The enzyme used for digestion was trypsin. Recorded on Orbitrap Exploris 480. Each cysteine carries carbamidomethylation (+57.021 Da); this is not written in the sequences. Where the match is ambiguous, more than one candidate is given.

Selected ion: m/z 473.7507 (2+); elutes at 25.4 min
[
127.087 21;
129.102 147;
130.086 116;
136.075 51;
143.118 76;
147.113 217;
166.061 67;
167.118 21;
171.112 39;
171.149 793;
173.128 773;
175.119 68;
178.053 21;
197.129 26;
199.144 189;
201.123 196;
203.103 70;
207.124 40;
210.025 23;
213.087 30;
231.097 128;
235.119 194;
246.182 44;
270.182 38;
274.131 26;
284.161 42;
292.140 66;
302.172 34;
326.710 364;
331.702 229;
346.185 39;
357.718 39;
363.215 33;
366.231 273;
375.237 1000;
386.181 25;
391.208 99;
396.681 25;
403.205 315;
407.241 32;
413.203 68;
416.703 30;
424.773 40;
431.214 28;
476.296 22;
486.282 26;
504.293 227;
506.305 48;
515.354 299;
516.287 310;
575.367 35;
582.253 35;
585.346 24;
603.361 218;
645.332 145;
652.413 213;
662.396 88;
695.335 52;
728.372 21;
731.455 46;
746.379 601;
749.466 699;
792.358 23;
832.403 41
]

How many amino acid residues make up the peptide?
A total of 9 residues.

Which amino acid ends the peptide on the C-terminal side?
R, that is, arginine.

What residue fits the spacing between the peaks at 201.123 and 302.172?
The step is 101.049; threonine (T) has residue mass 101.048 and matches it.

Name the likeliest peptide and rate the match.
SITEIGGNR - very strong

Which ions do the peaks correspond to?
  173.13 a2
  175.12 y1
  201.12 b2
  284.16 b3-H2O
  302.17 b3
  346.19 y3
  386.18 y4-NH3
  403.21 y4
  413.20 b4-H2O
  431.21 b4
  516.29 y5
  645.33 y6
  728.37 y7-H2O
  746.38 y7

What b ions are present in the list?
b2, b3 and b4.